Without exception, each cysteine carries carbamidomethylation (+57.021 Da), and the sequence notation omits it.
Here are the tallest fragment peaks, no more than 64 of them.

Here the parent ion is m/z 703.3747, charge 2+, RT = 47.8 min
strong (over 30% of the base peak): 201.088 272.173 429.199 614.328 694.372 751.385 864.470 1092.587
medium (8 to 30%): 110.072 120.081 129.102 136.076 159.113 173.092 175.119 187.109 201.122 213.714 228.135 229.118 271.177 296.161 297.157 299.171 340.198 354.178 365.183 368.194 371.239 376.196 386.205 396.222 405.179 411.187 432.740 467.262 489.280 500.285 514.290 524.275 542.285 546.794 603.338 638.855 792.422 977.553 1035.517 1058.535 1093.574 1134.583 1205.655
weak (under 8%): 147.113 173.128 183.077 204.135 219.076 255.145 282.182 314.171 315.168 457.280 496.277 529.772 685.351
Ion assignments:
| m/z | ion |
|---|---|
| 110.072 | imm. H |
| 173.092 | a(2) |
| 175.119 | y(1) |
| 183.077 | b(2)-H2O |
| 201.088 | b(2) |
| 201.122 | internal LD-CO |
| 229.118 | internal LD |
| 255.145 | y(2)-NH3 |
| 272.173 | y(2) |
| 296.161 | b(3)-H2O |
| 314.171 | b(3) |
| 371.239 | y(3) |
| 376.196 | y(6)^2+ |
| 411.187 | b(4)-H2O |
| 429.199 | b(4) |
| 432.740 | y(7)^2+ |
| 489.280 | y(8)^2+ |
| 500.285 | y(4) |
| 514.290 | a(5) |
| 524.275 | b(5)-H2O |
| 542.285 | b(5) |
| 546.794 | y(9)^2+ |
| 603.338 | y(10)^2+ |
| 614.328 | y(5) |
| 638.855 | y(11)^2+ |
| 694.372 | precursor-H2O^2+ |
| 751.385 | y(6) |
| 792.422 | b(7) |
| 864.470 | y(7) |
| 977.553 | y(8) |
| 1035.517 | b(9) |
| 1092.587 | y(9) |
| 1134.583 | b(10) |
| 1205.655 | y(10) |
Rank 1: EALDILHNEVPR
Confidence in the match: 99%
PTMs: none
Formula: C61H100N18O20
Monoisotopic mass: 1404.7361 Da
Precursor mass error: -0.9 ppm
Backbone bonds with an ion: 11 of 11
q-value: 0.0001
Protein match: Phospholipase B1, membrane-associated isoform X1 (plb1, A0AC58HRP9)
Neutral mass: 1404.735 Da

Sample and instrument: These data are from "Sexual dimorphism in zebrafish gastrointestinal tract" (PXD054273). Sampled organism(s): Danio rerio. Sample details: material: gastrointestinal tract. Enzymatic digestion was performed using trypsin. Instrument and fragmentation method: Q Exactive HF, HCD.